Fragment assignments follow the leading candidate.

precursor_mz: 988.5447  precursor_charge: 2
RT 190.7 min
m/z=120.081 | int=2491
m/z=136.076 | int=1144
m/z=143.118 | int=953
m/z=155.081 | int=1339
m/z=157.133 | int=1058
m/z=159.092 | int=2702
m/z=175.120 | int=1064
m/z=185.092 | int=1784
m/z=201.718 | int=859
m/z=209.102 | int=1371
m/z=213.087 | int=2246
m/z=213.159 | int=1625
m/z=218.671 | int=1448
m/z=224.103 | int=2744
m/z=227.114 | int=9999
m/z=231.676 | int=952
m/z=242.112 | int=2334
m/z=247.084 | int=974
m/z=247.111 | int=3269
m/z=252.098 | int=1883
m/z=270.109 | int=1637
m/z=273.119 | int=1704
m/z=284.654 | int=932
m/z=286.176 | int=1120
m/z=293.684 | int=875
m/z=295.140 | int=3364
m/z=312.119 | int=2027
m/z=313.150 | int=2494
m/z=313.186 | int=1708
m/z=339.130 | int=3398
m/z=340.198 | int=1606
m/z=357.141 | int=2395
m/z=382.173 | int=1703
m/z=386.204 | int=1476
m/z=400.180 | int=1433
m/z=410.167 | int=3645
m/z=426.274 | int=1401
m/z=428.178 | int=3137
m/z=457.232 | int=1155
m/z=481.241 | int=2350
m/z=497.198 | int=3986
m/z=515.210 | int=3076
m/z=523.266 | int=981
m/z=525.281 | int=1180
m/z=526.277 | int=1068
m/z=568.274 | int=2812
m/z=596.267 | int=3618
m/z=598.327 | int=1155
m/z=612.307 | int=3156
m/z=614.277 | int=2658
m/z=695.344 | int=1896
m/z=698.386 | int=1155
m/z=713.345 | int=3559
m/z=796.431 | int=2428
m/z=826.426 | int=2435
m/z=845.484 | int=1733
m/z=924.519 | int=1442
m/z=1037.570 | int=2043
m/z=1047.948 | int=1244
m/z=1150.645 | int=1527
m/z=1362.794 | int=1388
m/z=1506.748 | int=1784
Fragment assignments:
227.114 → y2 +HA
340.198 → y3 +I
525.281 → y5 +NA
612.307 → y6 +S
796.431 → y8 +AL
1037.570 → y10 +LQ
1150.645 → y11 +I
1362.794 → y13 +VL
213.087 → b2 +DP
270.109 → b3 +G
357.141 → b4 +S
428.178 → b5 +A
515.210 → b6 +S
614.277 → b7 +V
713.345 → b8 +V
826.426 → b9 +L
209.102 → y2-H2O
845.484 → y17-NH3 2+
252.098 → b3-H2O
339.130 → b4-H2O
410.167 → b5-H2O
497.198 → b6-H2O
596.267 → b7-H2O
695.344 → b8-H2O
185.092 → a2
242.112 → a3
400.180 → a5
155.081 → internal PG
213.159 → internal VL
273.119 → internal SNA
286.176 → internal SVV
313.150 → internal PGSA
313.186 → internal LQA
386.204 → internal ALSN
426.274 → internal ILQA
Best hit: DPGSASVVLILQALSNAIHA 99%
Modified residues: none | Elemental formula: C87H146N24O28 | Calculated mass: 1975.0738 Da | Matched intensity: 66% | From protein: PTS-dependent dihydroxyacetone kinase, ADP-binding subunit (dhaL, B4EW91) | Precursor neutral mass: 1975.075 Da

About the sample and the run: Organisms in this study: Candida albicans and Proteus mirabilis HI4320. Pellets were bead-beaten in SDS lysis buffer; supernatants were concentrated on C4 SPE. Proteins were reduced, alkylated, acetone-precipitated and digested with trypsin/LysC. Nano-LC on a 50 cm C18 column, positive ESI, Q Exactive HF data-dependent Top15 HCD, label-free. The sample: strain: HI4320; medium: KBM cell culture medium; treatment: none (unconditioned medium); time: 5 h. Digestion enzyme: trypsin. The data come from Q Exactive HF.